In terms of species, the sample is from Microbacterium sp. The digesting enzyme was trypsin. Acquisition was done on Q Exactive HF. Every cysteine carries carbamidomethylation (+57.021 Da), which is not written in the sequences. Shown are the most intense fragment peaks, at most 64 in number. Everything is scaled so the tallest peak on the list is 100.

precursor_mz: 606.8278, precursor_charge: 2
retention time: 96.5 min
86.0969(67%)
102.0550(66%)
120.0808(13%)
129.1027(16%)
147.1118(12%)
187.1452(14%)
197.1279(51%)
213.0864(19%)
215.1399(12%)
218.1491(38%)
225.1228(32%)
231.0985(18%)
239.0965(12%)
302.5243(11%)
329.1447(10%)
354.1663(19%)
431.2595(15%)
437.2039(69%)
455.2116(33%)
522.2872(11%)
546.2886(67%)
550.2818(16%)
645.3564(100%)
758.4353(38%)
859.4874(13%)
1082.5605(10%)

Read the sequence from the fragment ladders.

Precursor neutral mass is 1211.641 Da (m/z 606.8278, charge state 2+).

Here is the y series, read from the C-terminus and starting from water plus a proton (19.018):
y1 147.1118: +128.0940 = K
y2 218.1491: +71.0373 = A
y ion 431.2595: +213.1104 = perhaps G + R, or N + V (order unknown)
y ion 546.2886: +115.0291 = D
y ion 645.3564: +99.0678 = V
y ion 758.4353: +113.0789 = L/I
y ion 859.4874: +101.0521 = T
From the last y ion to the whole peptide (MH+): 353.16 = an unread stretch

b ladder, starting at 1.007 for a proton, read from the N-terminus:
b ion 225.1228: +224.1155 = an unread stretch
b ion 354.1663: +129.0435 = E
b ion 455.2116: +101.0453 = T

Result: <gap 224.1155>ETLVD<gap 213.1104>AK, incomplete where a mass is shown. L = Leu or Ile.

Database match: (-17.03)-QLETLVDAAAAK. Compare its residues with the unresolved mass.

(-17.03)-QL accounts for the 224.1155 gap (calc. 224.116).
AAA accounts for the 213.1104 gap (calc. 213.111).
The whole peptide comes to 1211.640 Da, against 1211.641 measured.

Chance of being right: 0.99
Peak assignments:
mz,ion
86.0969,Imm-L/I
102.0550,Imm-E
129.1027,y1-H2O
147.1118,y1
187.1452,internal TL-CO
197.1279,a2
213.0864,internal ET-H2O
215.1399,internal TL
218.1491,y2
225.1228,b2
231.0985,internal ET
329.1447,internal DAAA
354.1663,b3
431.2595,y5
437.2039,b4-H2O
455.2116,b4
546.2886,y6
550.2818,b5-H2O
645.3564,y7
758.4353,y8
859.4874,y9